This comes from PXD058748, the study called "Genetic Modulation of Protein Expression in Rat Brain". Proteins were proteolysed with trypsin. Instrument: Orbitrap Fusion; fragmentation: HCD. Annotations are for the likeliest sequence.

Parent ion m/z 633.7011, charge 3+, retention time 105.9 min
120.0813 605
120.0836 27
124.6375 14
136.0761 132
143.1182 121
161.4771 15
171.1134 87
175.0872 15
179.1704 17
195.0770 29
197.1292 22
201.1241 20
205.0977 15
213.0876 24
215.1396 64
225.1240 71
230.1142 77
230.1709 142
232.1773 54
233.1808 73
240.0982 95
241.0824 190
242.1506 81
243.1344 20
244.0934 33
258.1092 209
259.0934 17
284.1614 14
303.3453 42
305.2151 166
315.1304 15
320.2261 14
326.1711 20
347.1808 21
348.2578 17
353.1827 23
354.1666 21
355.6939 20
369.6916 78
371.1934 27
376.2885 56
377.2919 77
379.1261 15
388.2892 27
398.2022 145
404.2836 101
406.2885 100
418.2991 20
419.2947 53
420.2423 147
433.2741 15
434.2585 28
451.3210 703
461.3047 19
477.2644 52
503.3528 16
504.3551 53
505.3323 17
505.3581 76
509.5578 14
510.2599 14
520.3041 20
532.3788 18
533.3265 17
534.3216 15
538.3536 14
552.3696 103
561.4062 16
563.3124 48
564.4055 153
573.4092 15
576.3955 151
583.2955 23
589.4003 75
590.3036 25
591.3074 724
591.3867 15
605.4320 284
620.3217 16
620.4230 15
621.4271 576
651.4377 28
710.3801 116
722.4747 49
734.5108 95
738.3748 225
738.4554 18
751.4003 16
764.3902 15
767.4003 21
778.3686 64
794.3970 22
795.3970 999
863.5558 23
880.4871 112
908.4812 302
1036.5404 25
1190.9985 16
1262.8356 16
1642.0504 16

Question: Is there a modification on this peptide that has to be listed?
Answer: Yes, it has a TMTpro tag on the N-terminus and a TMTpro tag on K12.

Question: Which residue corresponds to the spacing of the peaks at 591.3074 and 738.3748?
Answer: A residue mass of 147.0684, that of phenylalanine (F), matches the observed gap of 147.0674.

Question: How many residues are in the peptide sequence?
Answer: Peptide length = 12 residues.

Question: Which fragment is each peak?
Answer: {"451.3210": "y1 +K[+304.2071]", "564.4055": "y2 +L", "621.4271": "y3 +G", "734.5108": "y4 +L", "863.5558": "y5 +E", "420.2423": "b1 +[+304.2071]-D", "477.2644": "b2 +G", "591.3074": "b3 +N", "738.3748": "b4 +F", "795.3970": "b5 +G", "908.4812": "b6 +L", "1036.5404": "b7 +Q", "778.3686": "b5-NH3", "563.3124": "a3", "710.3801": "a4", "767.4003": "a5", "880.4871": "a6", "143.1182": "int. GL-CO", "171.1134": "int. GL", "205.0977": "int. FG", "215.1396": "int. EL-CO", "225.1240": "int. EL-H2O", "230.1142": "int. QE-CO", "240.0982": "int. QE-H2O", "242.1506": "int. LQ", "243.1344": "int. EL", "258.1092": "int. QE", "353.1827": "int. LQE-H2O", "371.1934": "int. LQE", "120.0813": "imm(F)", "305.2151": "tag ion"}

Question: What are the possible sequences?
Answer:
* [+304.2071]-DGNFGLQELGLK[+304.2071] 99%

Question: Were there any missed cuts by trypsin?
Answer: The peptide contains none.

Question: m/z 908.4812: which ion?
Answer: The peak at m/z 908.4812 is assigned to b6, which represents the first 6 residues (DGNFGL), charge 1+.

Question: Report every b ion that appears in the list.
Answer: b1, b2, b3, b4, b5, b6 and b7.

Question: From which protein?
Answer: Receptor tyrosine-protein kinase erbB-4 (Erbb4, Q62956), residues 126 to 137.